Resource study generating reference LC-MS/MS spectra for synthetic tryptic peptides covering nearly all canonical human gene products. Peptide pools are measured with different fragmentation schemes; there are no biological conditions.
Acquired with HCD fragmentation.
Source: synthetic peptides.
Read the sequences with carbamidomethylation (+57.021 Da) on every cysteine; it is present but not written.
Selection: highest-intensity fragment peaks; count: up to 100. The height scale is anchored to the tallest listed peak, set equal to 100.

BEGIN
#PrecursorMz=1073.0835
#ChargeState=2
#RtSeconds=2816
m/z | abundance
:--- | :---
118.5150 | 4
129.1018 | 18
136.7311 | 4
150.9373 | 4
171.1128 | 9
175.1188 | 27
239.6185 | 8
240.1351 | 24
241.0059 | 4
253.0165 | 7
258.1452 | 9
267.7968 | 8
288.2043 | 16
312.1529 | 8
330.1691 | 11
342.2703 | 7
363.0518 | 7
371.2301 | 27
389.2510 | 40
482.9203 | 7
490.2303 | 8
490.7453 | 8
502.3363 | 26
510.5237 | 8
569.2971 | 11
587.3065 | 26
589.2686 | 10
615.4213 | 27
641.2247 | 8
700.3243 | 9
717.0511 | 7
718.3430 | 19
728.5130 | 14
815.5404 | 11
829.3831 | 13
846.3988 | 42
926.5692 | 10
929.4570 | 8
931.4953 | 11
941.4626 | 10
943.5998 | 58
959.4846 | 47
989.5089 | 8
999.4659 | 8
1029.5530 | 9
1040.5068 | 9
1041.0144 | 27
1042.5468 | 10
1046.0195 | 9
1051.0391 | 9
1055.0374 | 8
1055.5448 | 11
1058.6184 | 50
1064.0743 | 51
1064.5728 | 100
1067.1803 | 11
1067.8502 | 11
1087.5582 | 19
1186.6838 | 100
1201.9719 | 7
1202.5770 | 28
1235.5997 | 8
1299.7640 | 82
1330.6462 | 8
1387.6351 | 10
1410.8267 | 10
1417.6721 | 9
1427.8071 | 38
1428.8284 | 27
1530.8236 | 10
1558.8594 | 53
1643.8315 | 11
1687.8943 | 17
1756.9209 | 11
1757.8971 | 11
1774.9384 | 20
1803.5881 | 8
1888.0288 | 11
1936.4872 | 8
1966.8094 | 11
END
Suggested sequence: KELSEMQIQDQSLLLTLR, probability 99%
Molecular formula: C92H161N25O31S
Calculated mass: 2144.1511 Da
Explained intensity: 75%
Bond coverage: 16 of 17
Residues the ladder does not order: K1-E2
Fragment assignments: 175.12 y1, 240.14 b2-H2O, 258.15 b2, 288.20 y2, 330.17 int(ELS), 371.23 b3, 389.25 y3, 502.34 y4, 569.30 b5-H2O, 587.31 b5, 615.42 y5, 700.32 b6-H2O, 718.34 b6, 728.51 y6, 815.54 y7, 829.38 b7-NH3, 846.40 b7, 926.57 y8-NH3, 931.50 a8, 941.46 b8-H2O, 943.60 y8, 959.48 b8, 1058.62 y9, 1064.07 p-H2O^2, 1064.57 p-NH3^2, 1087.56 b9, 1186.68 y10, 1202.58 b10, 1299.76 y11, 1330.65 b11, 1417.67 b12, 1427.81 y12, 1558.86 y13, 1643.83 b14, 1687.89 y14, 1756.92 b15, 1757.90 y15-NH3, 1774.94 y15, 1888.03 y16